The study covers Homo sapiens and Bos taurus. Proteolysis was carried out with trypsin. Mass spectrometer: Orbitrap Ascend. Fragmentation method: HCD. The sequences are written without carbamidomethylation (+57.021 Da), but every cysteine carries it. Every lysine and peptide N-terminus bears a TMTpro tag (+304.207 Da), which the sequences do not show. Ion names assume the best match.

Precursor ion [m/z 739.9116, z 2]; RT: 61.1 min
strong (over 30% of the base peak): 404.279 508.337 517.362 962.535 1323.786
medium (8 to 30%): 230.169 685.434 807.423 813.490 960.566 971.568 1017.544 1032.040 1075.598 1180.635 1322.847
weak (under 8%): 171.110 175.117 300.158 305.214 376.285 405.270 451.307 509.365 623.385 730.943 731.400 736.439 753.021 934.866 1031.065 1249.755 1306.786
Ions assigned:
ion	m/z
y1 +R	175.117
b1 +V	404.279
b2 +L	517.362
b7	1075.598
a1	376.285
precursor-NH3++	731.400
whole tag	305.214
Best candidate: VLNMAEIQTR [0.99]
Modified residues: only the fixed ones
Chemical formula: C57[13C]7H112N16[15N]2O19S
Calculated mass: 1477.8247 Da
Bond coverage: 4 of 9
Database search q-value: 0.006
Neutral mass: 1477.809 Da
Order not fixed by the main ion series: N3-I7, Q8-T9